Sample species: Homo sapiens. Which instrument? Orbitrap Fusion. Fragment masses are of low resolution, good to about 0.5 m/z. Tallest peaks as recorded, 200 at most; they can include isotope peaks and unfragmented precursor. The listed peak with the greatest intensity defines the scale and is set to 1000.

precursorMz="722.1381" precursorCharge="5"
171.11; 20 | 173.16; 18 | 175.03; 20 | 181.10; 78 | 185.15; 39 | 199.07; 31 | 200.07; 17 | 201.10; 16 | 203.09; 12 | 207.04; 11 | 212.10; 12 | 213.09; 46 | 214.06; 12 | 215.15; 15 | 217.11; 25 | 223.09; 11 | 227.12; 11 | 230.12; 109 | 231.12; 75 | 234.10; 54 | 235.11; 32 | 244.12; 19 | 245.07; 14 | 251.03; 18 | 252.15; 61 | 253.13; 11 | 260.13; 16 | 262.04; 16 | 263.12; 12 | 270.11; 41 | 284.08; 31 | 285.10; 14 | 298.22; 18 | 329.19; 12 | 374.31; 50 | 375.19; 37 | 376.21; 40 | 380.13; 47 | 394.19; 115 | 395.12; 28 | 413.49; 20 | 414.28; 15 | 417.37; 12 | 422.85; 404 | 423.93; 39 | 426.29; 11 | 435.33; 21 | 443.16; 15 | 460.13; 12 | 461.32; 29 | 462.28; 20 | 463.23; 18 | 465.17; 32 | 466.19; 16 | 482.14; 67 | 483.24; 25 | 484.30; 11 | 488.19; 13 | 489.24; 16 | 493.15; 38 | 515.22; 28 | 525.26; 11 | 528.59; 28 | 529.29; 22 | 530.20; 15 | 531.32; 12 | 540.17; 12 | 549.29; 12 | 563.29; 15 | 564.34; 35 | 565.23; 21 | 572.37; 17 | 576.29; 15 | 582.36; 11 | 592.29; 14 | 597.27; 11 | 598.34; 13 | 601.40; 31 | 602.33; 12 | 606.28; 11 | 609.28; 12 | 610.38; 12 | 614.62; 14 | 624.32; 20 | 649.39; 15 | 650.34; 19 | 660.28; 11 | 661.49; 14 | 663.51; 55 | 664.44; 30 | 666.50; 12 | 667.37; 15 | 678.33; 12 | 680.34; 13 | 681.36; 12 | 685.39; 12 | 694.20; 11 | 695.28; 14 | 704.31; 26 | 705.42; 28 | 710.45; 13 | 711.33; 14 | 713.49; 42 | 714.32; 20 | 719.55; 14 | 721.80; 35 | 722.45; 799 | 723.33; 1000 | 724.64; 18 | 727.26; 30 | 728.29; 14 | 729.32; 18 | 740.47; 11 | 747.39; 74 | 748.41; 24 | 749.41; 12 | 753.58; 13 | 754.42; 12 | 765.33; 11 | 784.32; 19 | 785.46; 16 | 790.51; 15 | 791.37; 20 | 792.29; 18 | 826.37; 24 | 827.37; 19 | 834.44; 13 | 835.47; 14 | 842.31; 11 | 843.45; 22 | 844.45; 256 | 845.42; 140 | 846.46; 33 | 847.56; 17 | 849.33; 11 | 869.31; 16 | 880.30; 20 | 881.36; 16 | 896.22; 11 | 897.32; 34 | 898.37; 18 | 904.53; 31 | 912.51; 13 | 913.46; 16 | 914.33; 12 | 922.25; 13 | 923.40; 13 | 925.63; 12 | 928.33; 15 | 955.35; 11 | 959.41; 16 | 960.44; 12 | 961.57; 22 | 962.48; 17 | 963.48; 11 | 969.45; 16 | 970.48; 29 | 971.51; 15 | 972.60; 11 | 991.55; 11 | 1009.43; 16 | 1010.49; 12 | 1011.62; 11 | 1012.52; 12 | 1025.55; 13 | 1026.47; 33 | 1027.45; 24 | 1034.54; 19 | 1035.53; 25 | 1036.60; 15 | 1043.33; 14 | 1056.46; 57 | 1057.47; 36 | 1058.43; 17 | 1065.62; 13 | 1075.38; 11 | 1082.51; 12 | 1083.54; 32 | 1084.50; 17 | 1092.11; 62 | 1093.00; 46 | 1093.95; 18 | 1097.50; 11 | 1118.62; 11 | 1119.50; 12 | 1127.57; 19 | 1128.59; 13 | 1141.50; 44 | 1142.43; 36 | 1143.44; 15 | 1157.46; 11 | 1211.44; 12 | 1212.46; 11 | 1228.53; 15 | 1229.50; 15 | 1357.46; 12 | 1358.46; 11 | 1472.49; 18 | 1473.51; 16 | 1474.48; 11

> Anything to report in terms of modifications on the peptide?
Yes, it has a heavy SILAC label on R4, a heavy SILAC label on K15 and a heavy SILAC label on R32.

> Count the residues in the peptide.
32 residues in total.

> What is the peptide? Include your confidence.
NFSR(+10.01)PDGLEDSEDSK(+8.01)EDENVPTAPDPPSQHLR(+10.01)
Posterior probability: 99%

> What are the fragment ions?
y1 (185.15) | a2 (234.10) | b2 (262.04) | y2 (298.22) | y6^2+ (374.31) | y7^2+ (422.85) | y3 (435.33) | b4 (515.22) | y4 (563.29) | y10^2+ (564.34) | y5 (650.34) | y12^2+ (663.51) | b6 (727.26) | b6 iso1 (728.29) | y6 (747.39) | y6 iso1 (748.41) | b7 (784.32) | y7 (844.45) | y7 iso1 (845.42) | b8 (897.32) | b8 iso1 (898.37) | y8 (959.41) | y8 iso1 (960.44) | b9 (1026.47) | b9 iso1 (1027.45) | y9 (1056.46) | y9 iso1 (1057.47) | b19^2+ (1092.11) | y10 (1127.57) | y10 iso1 (1128.59)

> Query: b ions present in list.
b2, b4, b6, b7, b8, b9 and b19.

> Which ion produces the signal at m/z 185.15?
m/z 185.15 = y1; the last residue (R), charge 1+.

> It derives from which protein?
Tax1-binding protein 1 (TAX1BP1, Q86VP1), residues 681 to 712.